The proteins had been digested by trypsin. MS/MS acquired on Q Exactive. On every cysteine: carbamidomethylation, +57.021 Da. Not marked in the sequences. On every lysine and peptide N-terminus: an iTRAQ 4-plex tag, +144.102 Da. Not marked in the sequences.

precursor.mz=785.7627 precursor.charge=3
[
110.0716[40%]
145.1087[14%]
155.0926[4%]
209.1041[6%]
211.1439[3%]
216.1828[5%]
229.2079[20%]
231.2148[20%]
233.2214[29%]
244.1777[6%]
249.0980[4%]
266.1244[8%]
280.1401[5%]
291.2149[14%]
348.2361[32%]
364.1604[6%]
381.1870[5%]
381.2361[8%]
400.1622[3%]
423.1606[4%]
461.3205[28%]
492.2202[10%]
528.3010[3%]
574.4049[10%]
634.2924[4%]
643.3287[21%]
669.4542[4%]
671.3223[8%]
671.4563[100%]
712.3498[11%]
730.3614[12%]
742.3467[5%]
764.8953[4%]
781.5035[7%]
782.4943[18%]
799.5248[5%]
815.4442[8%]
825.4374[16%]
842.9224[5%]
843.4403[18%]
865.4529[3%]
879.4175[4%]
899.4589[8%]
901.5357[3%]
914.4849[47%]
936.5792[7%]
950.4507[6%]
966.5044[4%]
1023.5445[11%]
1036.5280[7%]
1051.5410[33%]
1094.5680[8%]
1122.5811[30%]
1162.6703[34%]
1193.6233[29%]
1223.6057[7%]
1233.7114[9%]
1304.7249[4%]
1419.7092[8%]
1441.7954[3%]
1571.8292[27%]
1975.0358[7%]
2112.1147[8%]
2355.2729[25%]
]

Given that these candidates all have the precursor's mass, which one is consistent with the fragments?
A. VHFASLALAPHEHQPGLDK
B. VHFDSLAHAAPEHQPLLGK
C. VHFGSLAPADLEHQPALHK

B, peptide VHFDSLAHAAPEHQPLLGK.

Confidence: 99%
Peaks accounted for:
imm H 110.0716
intact tag 145.1087
AH internal 209.1041
PL internal 211.1439
a1 216.1828
b1 244.1777
HQ internal 266.1244
AHA internal 280.1401
y1 291.2149
y2 348.2361
PEH internal 364.1604
b2 381.2361
HFD internal 400.1622
y3 461.3205
PEHQ internal 492.2202
b3 528.3010
y4 574.4049
b4 643.3287
y5 671.4563
b5-H2O 712.3498
b5 730.3614
y6-NH3 782.4943
y6 799.5248
b6-H2O 825.4374
b14++ 842.9224
b6 843.4403
b7 914.4849
y7 936.5792
a8 1023.5445
b8 1051.5410
b9 1122.5811
y9 1162.6703
b10 1193.6233
y10 1233.7114
y11 1304.7249
b12 1419.7092
y12 1441.7954
y17 1975.0358
y18 2112.1147
p 2355.2729